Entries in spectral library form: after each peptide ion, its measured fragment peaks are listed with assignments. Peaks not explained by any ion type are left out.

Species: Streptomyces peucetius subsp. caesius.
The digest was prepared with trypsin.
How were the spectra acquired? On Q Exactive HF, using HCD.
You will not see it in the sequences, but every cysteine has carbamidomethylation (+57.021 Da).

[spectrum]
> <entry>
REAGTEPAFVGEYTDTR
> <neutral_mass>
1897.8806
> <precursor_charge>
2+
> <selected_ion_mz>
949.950
	[1742.785,3%] <y16>
	[1623.732,47%] <b15>
	[1613.741,2%] <y15>
	[1606.695,7%] <b15-NH3>
	[1255.595,16%] <y11>
	[1244.605,6%] <b12>
	[1058.529,4%] <b10>
	[959.455,4%] <b9>
	[941.440,19%] <precursor-NH3²⁺>
	[940.949,7%] <precursor-H2O²⁺>
	[940.434,2%] <y8>
	[841.375,2%] <y7>
	[812.394,3%] <b8>
	[655.305,5%] <y5>
	[644.301,15%] <b6>
	[627.273,2%] <b6-NH3>
	[616.309,3%] <a6>
	[286.152,2%] <b2>
	[276.167,100%] <y2>
	[259.141,3%] <y2-NH3>
	[258.157,2%] <a2>
	[175.119,12%] <y1>
	[169.097,2%] <internal PA>
	[158.093,2%] <y1-NH3>
	[157.109,3%] <y1-H2O>
	[136.076,3%] <imm. Y>
Reliability: 99%

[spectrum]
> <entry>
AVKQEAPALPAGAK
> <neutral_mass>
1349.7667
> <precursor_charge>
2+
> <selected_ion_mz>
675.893
	[1052.562,9%] <y11>
	[1035.536,11%] <y11-NH3>
	[924.514,21%] <y10>
	[795.470,19%] <y9>
	[724.437,39%] <y8>
	[590.835,10%] <y12²⁺>
	[556.344,5%] <y6>
	[457.237,9%] <internal KQEA>
	[443.261,61%] <y5>
	[427.264,8%] <b4>
	[409.254,5%] <b4-H2O>
	[329.146,5%] <internal QEA>
	[297.155,7%] <internal PAGA>
	[282.180,5%] <b3-NH3>
	[275.170,6%] <y3>
	[258.144,13%] <y3-NH3>
	[240.133,11%] <internal APA>
	[226.118,7%] <internal PAG>
	[171.113,5%] <b2>
	[147.113,18%] <y1>
	[143.118,8%] <a2>
	[130.086,14%] <y1-NH3>
	[129.103,100%] <y1-H2O>
Reliability: 99%

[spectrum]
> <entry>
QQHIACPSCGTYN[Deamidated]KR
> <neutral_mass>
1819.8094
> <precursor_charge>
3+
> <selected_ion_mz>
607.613
	[1314.567,8%] <y11>
	[1083.497,27%] <y9>
	[986.442,18%] <y8>
	[899.404,35%] <y7>
	[739.376,46%] <y6>
	[738.344,9%] <b6>
	[721.317,21%] <b6-NH3>
	[682.353,12%] <y5>
	[581.306,16%] <y4>
	[578.306,10%] <b5>
	[561.279,27%] <b5-NH3>
	[560.295,16%] <b5-H2O>
	[542.253,9%] <y9²⁺>
	[490.245,22%] <b4-NH3>
	[489.256,10%] <b4-H2O>
	[394.186,11%] <b3>
	[377.160,20%] <b3-NH3>
	[376.174,19%] <b3-H2O>
	[303.214,100%] <y2>
	[289.661,6%] <b5²⁺>
	[251.151,19%] <internal HI>
	[239.116,15%] <b2-H2O>
	[223.157,21%] <internal HI-CO>
	[175.119,56%] <y1>
	[136.076,7%] <imm. Y>
	[133.043,30%] <imm. C(cam)>
Reliability: 99%